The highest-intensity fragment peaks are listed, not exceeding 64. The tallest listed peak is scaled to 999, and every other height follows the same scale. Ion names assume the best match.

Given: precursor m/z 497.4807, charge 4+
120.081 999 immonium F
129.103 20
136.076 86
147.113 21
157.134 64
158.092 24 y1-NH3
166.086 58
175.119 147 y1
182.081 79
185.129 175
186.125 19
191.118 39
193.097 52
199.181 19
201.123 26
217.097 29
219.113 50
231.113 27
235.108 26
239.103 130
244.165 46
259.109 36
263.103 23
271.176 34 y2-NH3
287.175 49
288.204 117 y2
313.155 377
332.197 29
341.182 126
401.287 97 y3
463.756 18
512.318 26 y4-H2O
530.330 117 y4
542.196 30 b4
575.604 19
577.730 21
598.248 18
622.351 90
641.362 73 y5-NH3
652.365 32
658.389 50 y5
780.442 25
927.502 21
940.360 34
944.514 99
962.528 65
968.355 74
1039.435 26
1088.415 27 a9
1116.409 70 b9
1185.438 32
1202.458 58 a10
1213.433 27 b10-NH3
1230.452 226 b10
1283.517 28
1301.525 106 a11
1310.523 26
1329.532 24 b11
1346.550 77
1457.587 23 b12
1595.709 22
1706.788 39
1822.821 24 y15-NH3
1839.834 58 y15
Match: FDLQC(+57.02)VSNNNVQELLR, carrying a calcium ion in place of two protons (+37.947 Da) at an undetermined site
How sure: 0.90

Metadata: The study covers Spodoptera frugiperda and Trichoplusia ni. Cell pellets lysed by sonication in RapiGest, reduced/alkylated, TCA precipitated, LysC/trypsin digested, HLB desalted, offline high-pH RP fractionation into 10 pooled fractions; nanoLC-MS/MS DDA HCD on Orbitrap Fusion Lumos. Enzyme: trypsin. These are deconvoluted peaks, so an ion of higher charge, the precursor included, can appear at its 1+ m/z.